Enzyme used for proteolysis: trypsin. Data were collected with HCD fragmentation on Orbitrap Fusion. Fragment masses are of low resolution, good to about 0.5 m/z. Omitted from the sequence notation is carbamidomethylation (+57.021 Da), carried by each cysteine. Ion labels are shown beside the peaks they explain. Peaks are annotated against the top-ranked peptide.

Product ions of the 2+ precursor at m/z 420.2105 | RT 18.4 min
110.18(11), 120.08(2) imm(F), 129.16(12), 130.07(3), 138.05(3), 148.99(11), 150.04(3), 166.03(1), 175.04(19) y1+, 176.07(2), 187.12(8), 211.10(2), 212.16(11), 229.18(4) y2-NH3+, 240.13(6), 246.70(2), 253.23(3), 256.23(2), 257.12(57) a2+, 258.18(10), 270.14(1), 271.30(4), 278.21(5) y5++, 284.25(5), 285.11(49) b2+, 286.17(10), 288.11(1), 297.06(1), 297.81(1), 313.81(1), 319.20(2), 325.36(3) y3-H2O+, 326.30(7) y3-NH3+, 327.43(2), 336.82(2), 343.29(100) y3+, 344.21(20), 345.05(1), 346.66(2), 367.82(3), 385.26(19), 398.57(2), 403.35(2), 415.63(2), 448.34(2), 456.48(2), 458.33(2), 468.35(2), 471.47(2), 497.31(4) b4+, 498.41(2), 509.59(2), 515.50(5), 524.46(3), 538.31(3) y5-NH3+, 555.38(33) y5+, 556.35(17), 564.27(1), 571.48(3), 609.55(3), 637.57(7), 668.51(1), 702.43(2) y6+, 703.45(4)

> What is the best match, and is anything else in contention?
HFPDPAR (confident)